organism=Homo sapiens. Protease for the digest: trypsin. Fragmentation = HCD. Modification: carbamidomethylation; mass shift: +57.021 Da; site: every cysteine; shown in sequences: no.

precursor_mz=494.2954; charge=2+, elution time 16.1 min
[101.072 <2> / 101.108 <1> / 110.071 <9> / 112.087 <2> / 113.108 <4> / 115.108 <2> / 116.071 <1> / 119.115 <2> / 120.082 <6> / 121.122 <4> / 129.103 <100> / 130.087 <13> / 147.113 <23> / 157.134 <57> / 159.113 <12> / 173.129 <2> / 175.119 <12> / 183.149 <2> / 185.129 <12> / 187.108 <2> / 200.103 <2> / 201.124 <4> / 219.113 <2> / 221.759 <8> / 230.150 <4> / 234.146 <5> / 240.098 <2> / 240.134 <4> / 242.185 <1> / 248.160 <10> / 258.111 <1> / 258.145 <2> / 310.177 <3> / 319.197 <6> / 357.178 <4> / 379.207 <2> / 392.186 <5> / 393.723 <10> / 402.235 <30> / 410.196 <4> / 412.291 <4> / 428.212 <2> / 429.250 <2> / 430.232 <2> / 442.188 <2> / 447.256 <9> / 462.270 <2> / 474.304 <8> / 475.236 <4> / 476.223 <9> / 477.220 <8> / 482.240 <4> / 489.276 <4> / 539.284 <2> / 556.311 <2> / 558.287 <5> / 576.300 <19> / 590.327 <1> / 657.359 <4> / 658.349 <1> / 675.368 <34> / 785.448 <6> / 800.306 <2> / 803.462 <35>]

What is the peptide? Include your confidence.
1) AIKVEQATK: firm, 99%

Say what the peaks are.
101.07 immonium Q
101.11 immonium K
129.10 y1-H2O
130.09 y1-NH3
147.11 y1
157.13 a2
185.13 b2
200.10 internal QA
230.15 y2-H2O
240.10 internal EQ-H2O
242.19 internal IK
248.16 y2
258.11 internal EQ
319.20 y3
357.18 internal VEQ
393.72 y7-NH3++
402.24 y7++
412.29 b4
428.21 internal VEQA
429.25 y4-H2O
430.23 y4-NH3
447.26 y4
558.29 y5-H2O
576.30 y5
657.36 y6-H2O
675.37 y6
785.45 y7-H2O
803.46 y7

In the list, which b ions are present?
b2 and b4.

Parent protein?
RNA-binding motif protein, X chromosome (RBMX, P38159), residues 78 to 86 (other genes whose proteins hold it: 1).

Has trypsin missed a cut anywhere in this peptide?
1, after K3.

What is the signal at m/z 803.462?
At m/z 803.462: y7, corresponding to the last 7 residues (KVEQATK), charge 1+.